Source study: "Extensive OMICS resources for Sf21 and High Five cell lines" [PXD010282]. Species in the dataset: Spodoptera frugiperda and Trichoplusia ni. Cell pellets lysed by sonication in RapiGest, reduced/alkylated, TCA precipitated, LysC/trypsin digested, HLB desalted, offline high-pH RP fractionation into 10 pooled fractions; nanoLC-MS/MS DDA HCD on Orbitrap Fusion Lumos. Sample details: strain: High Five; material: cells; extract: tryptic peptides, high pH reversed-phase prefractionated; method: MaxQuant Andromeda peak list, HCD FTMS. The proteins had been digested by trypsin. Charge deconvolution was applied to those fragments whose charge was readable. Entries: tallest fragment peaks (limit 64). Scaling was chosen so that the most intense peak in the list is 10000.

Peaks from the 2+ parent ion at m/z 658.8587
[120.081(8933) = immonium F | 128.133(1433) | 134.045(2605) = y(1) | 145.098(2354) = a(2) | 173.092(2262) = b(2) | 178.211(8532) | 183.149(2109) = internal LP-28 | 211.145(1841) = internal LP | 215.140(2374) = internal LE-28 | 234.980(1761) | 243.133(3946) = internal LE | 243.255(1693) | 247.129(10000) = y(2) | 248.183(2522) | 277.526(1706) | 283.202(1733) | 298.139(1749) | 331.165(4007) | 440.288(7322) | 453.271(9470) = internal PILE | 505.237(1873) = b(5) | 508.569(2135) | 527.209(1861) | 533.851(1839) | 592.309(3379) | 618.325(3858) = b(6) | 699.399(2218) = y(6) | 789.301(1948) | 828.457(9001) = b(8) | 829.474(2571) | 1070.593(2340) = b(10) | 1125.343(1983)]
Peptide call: TAFGQLPILEID (very strong, 99%)
PTMs: none | Theoretical neutral mass: 1315.7024 Da | Share of listed intensity explained: 58% | Backbone bonds with an ion: 6 of 11 | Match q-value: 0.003 | Source protein: glutathione transferase (LOC113497263, A0A7E5VWQ0) | Residues: 47-58 | Cleavage: one end was not made by the enzyme | Residues whose order the peaks leave open: T1-A2, F3-Q5, P7-I8, L9-E10